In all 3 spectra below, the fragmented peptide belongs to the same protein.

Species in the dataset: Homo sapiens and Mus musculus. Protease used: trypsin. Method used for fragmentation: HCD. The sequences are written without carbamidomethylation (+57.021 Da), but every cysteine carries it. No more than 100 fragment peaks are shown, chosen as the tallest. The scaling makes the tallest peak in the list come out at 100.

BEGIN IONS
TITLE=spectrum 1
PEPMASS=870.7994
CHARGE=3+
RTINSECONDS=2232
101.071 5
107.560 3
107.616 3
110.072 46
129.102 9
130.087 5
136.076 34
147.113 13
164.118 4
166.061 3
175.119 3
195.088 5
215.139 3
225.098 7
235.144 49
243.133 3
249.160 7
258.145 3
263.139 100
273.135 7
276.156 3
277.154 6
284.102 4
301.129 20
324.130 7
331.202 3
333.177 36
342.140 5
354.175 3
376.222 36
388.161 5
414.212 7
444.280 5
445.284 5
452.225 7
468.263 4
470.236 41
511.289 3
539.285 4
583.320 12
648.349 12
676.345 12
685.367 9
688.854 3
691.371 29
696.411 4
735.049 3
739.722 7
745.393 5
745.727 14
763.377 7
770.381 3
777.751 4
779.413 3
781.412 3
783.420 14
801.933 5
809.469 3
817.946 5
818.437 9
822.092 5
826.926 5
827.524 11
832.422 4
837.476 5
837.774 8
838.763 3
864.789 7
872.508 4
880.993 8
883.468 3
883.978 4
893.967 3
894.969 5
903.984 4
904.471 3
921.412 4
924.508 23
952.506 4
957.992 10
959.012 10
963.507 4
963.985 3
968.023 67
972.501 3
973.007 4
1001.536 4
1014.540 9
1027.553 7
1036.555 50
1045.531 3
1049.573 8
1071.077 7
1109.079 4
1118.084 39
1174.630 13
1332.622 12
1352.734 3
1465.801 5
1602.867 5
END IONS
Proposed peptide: VYIYHSSSGGLLRQPQQIIHGEK
Match probability: 0.99
Labelled peaks: 101.07 (immonium Q); 110.07 (immonium H); 129.10 (y1-H2O); 130.09 (y1-NH3); 136.08 (immonium Y); 147.11 (y1); 195.09 (int HG); 225.10 (int HS); 235.14 (a2); 249.16 (int YI-CO); 258.15 (y2-H2O); 263.14 (b2); 273.14 (int YH-CO); 276.16 (y2); 277.15 (int YI); 301.13 (int YH); 324.13 (int HGE); 333.18 (y3); 354.18 (int QPQ); 376.22 (b3); 388.16 (int YHS); 414.21 (int IYH); 452.23 (y4-H2O); 470.24 (y4); 511.29 (a4); 539.29 (b4); 583.32 (y5); 648.35 (a5); 676.35 (b5); 696.41 (y6); 745.73 (y20^3); 763.38 (b6); 781.41 (b14^2); 783.42 (y21^3); 837.48 (y15^2); 837.77 (y22^3); 864.79 (parent-H2O^3); 880.99 (y16^2); 893.97 (b16^2); 924.51 (y17^2); 957.99 (b17^2); 959.01 (y18-H2O^2); 968.02 (y18^2); 1014.54 (b18^2); 1027.55 (y19-H2O^2); 1036.56 (y19^2); 1049.57 (y9); 1071.08 (b19^2); 1109.08 (y20-H2O^2); 1118.08 (y20^2); 1174.63 (y21^2)

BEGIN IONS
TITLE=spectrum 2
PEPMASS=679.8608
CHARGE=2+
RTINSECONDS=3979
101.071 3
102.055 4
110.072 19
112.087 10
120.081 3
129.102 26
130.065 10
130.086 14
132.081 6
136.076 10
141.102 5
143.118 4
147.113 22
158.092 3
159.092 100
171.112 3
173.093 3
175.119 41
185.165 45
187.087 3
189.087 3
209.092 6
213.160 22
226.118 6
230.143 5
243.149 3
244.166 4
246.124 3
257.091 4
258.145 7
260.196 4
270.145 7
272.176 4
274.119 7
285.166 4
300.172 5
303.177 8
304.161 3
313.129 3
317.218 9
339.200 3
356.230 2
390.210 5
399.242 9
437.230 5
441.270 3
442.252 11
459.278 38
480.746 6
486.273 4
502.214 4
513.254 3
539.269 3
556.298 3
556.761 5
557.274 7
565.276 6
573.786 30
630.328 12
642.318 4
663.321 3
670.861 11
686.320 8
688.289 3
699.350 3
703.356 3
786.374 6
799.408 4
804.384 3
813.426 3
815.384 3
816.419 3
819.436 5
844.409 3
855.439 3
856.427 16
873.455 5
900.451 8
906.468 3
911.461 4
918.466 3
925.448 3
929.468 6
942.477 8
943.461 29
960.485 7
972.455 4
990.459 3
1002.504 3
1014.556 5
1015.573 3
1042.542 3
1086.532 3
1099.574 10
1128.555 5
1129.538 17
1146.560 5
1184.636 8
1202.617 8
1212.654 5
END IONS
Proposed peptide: VLWSGLEDQRR
Match probability: 0.99
Labelled peaks: 101.07 (immonium Q); 102.06 (immonium E); 112.09 (immonium R-NH3); 143.12 (int GL-CO); 158.09 (y1-NH3); 159.09 (immonium W); 171.11 (int GL); 175.12 (y1); 185.17 (a2); 213.16 (b2); 246.12 (int WS-CO); 258.15 (int SGL); 272.18 (int LW-CO); 274.12 (int WS); 285.17 (int QR); 300.17 (int LW); 399.24 (b3); 437.23 (y7^2); 441.27 (y3-H2O); 442.25 (y3-NH3); 459.28 (y3); 480.75 (y8^2); 486.27 (b4); 556.30 (y4-H2O); 557.27 (y4-NH3); 565.28 (y9-NH3^2); 573.79 (y9^2); 630.33 (y10^2); 670.86 (parent-H2O^2); 686.32 (y5-NH3); 799.41 (y6-NH3); 855.44 (y7-H2O); 856.43 (y7-NH3); 873.46 (y7); 900.45 (b8); 942.48 (y8-H2O); 943.46 (y8-NH3); 960.49 (y8); 1128.56 (y9-H2O); 1129.54 (y9-NH3); 1146.56 (y9)

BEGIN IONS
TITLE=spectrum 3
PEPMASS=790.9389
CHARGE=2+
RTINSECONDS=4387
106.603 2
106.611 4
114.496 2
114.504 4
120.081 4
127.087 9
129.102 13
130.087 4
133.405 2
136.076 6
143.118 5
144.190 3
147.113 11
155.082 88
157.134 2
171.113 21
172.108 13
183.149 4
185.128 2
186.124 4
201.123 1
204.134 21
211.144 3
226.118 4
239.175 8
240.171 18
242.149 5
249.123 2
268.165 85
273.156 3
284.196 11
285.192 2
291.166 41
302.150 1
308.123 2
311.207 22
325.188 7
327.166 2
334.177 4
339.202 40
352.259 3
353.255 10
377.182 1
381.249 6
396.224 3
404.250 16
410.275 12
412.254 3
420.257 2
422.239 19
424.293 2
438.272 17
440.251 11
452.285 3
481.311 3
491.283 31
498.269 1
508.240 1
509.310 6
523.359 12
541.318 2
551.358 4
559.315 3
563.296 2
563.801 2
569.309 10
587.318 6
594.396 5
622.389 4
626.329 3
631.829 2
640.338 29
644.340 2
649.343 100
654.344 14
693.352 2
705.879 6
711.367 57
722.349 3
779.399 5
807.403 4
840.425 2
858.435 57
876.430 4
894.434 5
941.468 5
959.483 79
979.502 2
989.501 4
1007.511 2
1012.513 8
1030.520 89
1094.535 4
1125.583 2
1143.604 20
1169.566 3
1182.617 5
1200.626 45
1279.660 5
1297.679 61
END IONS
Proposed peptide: LGLPGLATFGYSLSGK
Match probability: 0.99
Labelled peaks: 120.08 (immonium F); 127.09 (int PG-CO); 129.10 (y1-H2O); 130.09 (y1-NH3); 136.08 (immonium Y); 143.12 (a2); 147.11 (y1); 155.08 (int PG); 157.13 (int LA-CO); 171.11 (b2); 183.15 (int LP-CO); 185.13 (int LA); 186.12 (y2-H2O); 201.12 (int SL); 204.13 (y2); 211.14 (int LP); 242.15 (int GLA); 249.12 (int TF); 268.17 (int GLP); 273.16 (y3-H2O); 284.20 (b3); 291.17 (y3); 308.12 (int GYS); 325.19 (int GLPG); 339.20 (int PGLA); 353.26 (a4); 377.18 (int ATFG); 381.25 (b4); 404.25 (y4); 410.28 (a5); 420.26 (b5-H2O); 438.27 (b5); 440.25 (int PGLAT); 491.28 (y5); 523.36 (a6); 551.36 (b6); 563.30 (y11-H2O^2); 563.80 (y11-H2O^2 iso1); 587.32 (int PGLATF); 594.40 (a7); 622.39 (b7); 640.34 (y13-H2O^2); 649.34 (y13^2); 654.34 (y6); 693.35 (y7-H2O); 705.88 (y14^2); 711.37 (y7); 840.43 (y8-H2O); 858.44 (y8); 941.47 (y9-H2O); 959.48 (y9); 1012.51 (y10-H2O); 1030.52 (y10); 1143.60 (y11); 1182.62 (y12-H2O); 1200.63 (y12); 1279.66 (y13-H2O); 1297.68 (y13)

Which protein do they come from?
Integrin alpha-3 (Itga3, Q62470, Mus musculus).

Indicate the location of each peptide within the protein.
VLWSGLEDQRR (147-157), VYIYHSSSGGLLRQPQQIIHGEK (400-422), LGLPGLATFGYSLSGK (423-438).

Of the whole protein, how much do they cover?
The protein has 1053 residues and they cover 50 of them (5%).